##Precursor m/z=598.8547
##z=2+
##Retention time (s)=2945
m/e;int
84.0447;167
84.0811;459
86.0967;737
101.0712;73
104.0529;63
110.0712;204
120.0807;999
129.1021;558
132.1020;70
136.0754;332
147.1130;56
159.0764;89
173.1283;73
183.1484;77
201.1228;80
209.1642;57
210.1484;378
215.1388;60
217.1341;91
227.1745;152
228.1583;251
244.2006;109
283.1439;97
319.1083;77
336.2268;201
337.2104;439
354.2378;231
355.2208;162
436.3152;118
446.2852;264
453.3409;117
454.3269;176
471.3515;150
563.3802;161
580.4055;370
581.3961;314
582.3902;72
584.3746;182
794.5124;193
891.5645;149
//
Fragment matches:
147.1130	y1 +K
584.3746	y5
794.5124	y7 +PL
891.5645	y8 +P
446.2852	y8(2+)
159.0764	b2 +SA
129.1021	y1-18
84.0447	Imm-Q-17
84.0811	Imm-K-17
86.0967	Imm-L/I
101.0712	Imm-Q
120.0807	Imm-F
Possible sequences: {"SAFPPLPVLQK": "99%"}
Modified residues: none | Chemical formula: C58H93N13O14 | Share of listed intensity explained: 46% | Bonds covered: 5 of 10 | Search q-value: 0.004 | Organism: Homo sapiens | Observed mass: 1195.695 Da

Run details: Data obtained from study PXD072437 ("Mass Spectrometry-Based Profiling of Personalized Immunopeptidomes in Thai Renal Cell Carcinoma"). Origin (species): Homo sapiens. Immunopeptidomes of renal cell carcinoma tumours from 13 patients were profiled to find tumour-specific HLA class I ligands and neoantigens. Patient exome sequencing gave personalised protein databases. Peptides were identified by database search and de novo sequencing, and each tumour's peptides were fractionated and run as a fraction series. Experimental condition: material: kidney tumour tissue; clinical group: renal cell carcinoma; extract: HLA class I immunopeptides (W6/32 immunoprecipitation); fraction: 7. The peptides were measured without protease digestion. Mass spectrometer used: Q Exactive HF.